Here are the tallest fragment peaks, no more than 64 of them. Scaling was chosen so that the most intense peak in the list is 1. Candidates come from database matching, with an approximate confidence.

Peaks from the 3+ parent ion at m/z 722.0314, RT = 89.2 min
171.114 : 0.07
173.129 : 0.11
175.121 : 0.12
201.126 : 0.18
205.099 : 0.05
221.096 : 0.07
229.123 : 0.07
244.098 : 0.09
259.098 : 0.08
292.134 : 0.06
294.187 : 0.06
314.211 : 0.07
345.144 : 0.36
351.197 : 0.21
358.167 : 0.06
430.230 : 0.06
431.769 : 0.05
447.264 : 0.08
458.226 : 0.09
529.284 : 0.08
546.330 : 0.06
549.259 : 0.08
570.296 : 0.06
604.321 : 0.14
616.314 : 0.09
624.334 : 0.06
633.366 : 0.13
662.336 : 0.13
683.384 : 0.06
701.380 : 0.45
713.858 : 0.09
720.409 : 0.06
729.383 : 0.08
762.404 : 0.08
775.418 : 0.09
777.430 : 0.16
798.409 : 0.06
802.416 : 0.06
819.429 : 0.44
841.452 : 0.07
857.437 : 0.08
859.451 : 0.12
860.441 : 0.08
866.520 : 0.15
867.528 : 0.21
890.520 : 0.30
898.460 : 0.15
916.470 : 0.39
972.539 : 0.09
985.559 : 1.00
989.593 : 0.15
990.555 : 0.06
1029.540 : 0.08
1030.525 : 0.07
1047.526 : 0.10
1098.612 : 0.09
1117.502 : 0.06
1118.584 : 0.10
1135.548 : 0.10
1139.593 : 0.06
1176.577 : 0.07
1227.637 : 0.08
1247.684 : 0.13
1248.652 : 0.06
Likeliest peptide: FGQ(deam)AATMEGIGAIGGTPPAFNR
Assignment confidence: moderate
Observed mass: 2163.072 Da
Peak identities:
y1	175.121
y5	604.321
y6	701.380
y6++	351.197
y7	802.416
y8	859.451
y8++	430.230
y9	916.470
y10	1029.540
b2	205.099
y8-H2O	841.452
y9-H2O	898.460
y12-H2O	1139.593
y12-H2O++	570.296
b12-H2O	1117.502

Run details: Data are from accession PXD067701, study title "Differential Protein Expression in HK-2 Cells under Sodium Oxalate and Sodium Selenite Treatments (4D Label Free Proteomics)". The analysed material came from Homo sapiens. Conditions of this sample: strain: HK-2; material: cells. Peptides were produced with trypsin as the protease. Which instrument and fragmentation? Q Exactive and HCD.